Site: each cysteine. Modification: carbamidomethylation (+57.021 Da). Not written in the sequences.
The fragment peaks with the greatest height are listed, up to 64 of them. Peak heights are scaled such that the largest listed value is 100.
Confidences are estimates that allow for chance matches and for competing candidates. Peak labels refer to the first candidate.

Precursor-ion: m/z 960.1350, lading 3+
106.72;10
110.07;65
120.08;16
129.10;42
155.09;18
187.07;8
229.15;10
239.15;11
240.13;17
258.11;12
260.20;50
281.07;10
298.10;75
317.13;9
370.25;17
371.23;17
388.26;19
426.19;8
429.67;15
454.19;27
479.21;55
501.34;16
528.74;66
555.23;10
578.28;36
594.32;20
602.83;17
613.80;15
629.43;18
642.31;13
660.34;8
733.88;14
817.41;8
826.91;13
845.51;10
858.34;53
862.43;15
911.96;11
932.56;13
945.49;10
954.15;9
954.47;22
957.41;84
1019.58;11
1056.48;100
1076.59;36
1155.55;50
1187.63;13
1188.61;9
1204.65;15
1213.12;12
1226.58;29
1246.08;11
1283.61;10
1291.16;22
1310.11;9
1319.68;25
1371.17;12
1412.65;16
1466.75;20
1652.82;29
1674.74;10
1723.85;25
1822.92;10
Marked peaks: y2 +KL at 260.20, y3 +Q at 388.26, y4 +I at 501.34, y5 +K at 629.43, y7 +SE at 845.51, y9 +SS at 1019.58, y10 +G at 1076.59, y11 +Q at 1204.65, y11++ at 602.83, y12 +D at 1319.68, y12++ at 660.34, y13 +F at 1466.75, y13++ at 733.88, y15 +GE at 1652.82, y15++ at 826.91, y16 +A at 1723.85, y16++ at 862.43, y17 +V at 1822.92, y17++ at 911.96, y23++ at 1213.12, y25++ +GV at 1291.16, y26++ +C at 1371.17, b2 +HC at 298.10, b4 +GV at 454.19, b5 +T at 555.23, b8 +TSD at 858.34, b8++ at 429.67, b9 +V at 957.41, b9++ at 479.21, b10 +V at 1056.48, b10++ at 528.74, b11 +V at 1155.55, b11++ at 578.28, b12 +A at 1226.58, b12++ at 613.80, b13 +G at 1283.61, b13++ at 642.31, b14 +E at 1412.65, b16 +FD at 1674.74, b24++ at 1246.08, b25++ +Q at 1310.11, y3-H2O at 370.25, y3-NH3 at 371.23, y11-NH3 at 1187.63, y11-NH3++ at 594.32, a4 at 426.19, p-NH3+++ at 954.47, internal GE at 187.07, internal AGE at 258.11, internal CGV at 317.13, H immonium at 110.07, F immonium at 120.08
Proposed sequence: HCGVTTSDVVVAGEFDQGSSSEKIQKL, probability 99%
Precursor mass error: +0.6 ppm
Explained intensity: 89%
Backbone bonds with an ion: 20 of 26
Protein: Chymotrypsinogen A (P00766)

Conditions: The sample analysed here came from Homo sapiens. Sample conditions: material: prefrontal cortex, sarkosyl-insoluble filament extract; clinical group: FTLD-TDP type C; extract: sarkosyl-insoluble, chymotrypsin digest; fraction: 3. Enzyme: chymotrypsin. Spectra from Q Exactive Plus, fragmentation method HCD.